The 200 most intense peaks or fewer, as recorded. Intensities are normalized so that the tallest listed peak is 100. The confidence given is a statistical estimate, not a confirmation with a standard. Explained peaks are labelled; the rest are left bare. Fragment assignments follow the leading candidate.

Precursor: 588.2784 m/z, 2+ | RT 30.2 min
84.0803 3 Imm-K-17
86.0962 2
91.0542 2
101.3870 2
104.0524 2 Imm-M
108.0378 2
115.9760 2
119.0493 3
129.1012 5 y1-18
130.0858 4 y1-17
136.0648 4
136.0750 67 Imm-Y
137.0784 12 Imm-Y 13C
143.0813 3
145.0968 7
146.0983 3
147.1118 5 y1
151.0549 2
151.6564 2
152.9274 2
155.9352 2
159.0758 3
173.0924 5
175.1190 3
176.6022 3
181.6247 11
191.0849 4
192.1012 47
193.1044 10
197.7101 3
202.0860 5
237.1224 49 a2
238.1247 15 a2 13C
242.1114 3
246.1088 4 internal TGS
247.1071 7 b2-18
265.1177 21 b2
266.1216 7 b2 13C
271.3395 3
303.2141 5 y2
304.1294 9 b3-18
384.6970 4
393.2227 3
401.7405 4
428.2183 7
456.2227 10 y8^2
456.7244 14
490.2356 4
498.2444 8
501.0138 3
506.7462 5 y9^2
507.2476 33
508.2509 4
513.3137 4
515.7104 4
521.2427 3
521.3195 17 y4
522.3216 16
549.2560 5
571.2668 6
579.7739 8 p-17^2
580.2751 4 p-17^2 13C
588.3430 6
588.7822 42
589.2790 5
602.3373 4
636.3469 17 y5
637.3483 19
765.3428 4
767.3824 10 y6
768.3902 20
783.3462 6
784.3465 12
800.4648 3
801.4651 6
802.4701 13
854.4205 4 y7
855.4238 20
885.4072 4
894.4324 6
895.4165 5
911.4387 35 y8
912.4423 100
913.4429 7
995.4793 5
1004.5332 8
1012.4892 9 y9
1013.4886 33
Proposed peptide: YTGSMDAFRK
Posterior probability: 99%
Modifications: none | Molecular formula: C51H78N14O16S | Matched intensity: 36% | Bond coverage: 8 of 9 | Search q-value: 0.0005 | Observed mass: 1174.542 Da

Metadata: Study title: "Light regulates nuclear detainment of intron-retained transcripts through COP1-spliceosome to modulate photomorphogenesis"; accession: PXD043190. Species sampled: Arabidopsis thaliana. Recorded for this sample: genotype: DCS3 overexpression (HA tag); treatment: immunoprecipitation bait DCS3 (HA tag). The protein sample was treated with trypsin for digestion. Acquisition details: instrument Orbitrap Fusion, fragmentation HCD.